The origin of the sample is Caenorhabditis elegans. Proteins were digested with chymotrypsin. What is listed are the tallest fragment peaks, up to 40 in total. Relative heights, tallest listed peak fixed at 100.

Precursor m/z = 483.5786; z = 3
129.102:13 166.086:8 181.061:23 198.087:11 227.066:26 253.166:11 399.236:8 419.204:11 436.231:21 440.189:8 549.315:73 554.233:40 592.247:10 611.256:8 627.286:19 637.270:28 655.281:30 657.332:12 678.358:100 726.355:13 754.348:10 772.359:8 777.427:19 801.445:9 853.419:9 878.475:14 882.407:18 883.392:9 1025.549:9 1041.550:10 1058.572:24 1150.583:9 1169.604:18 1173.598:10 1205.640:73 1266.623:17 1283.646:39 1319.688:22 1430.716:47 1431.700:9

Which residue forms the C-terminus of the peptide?
Phenylalanine (F).

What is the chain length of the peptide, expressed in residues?
12 residues.

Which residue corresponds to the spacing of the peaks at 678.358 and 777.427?
Delta = 99.069; match: valine (V) (residue mass 99.068).

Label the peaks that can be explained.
[(166.086, "y(1)"), (436.231, "y(3)"), (549.315, "y(4)"), (678.358, "y(5)"), (777.427, "y(6)"), (878.475, "y(7)"), (1205.640, "y(10)"), (1169.604, "b(10)"), (1283.646, "b(11)"), (419.204, "y(3)-NH3"), (227.066, "b(2)-NH3"), (554.233, "b(5)-NH3"), (655.281, "b(6)-NH3"), (754.348, "b(7)-NH3"), (882.407, "b(8)-H2O"), (883.392, "b(8)-NH3"), (1266.623, "b(11)-NH3"), (399.236, "internal-EIR")]

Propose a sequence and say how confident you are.
QDGNRTVEIRNF - 99%

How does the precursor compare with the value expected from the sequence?
By calculation the m/z is 483.5795, which means an error of -1.9 ppm.

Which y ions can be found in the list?
y1, y3, y4, y5, y6, y7 and y10.